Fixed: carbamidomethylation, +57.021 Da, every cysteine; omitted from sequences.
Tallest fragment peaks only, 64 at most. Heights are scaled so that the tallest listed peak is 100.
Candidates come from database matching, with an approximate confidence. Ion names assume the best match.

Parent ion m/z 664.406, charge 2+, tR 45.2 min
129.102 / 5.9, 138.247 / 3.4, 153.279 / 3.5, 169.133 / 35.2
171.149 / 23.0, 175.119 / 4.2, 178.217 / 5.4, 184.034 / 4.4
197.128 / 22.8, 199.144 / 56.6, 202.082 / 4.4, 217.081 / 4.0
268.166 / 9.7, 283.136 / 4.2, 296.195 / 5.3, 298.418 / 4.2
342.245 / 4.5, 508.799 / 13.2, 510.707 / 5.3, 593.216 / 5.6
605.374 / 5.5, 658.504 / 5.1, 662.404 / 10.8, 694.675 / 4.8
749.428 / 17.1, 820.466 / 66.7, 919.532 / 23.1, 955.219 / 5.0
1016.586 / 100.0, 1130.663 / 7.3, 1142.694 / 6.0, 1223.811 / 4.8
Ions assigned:
mz,ion
175.119,y1
605.374,y5
749.428,y7
820.466,y8
919.532,y9
1016.586,y10
508.799,y10 2+
199.144,b2
171.149,a2
169.133,int(PV-CO)
197.128,int(PV)
268.166,int(PVA)
Suggested sequence: VVIPVASGAIFVR (confidence 0.99)
Share of listed intensity explained: 78%; Bond coverage: 7 of 12; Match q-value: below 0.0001; From protein: Phosphatidylglycerol--prolipoprotein diacylglyceryl transferase (lgt, A5FHM3); Residues: 139-151; Organism: Flavobacterium johnsoniae; Measured neutral mass: 1326.797 Da; Order not shown by the fragments: S7-G8, A9-V12

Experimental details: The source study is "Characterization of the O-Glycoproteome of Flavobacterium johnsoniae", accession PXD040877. Derived from Flavobacterium johnsoniae UW101. Conditions of this sample: strain: UW101; extract: SDS-PAGE gel bands, trypsin digest. Protease: trypsin. Instrument for these spectra: Orbitrap Fusion Lumos.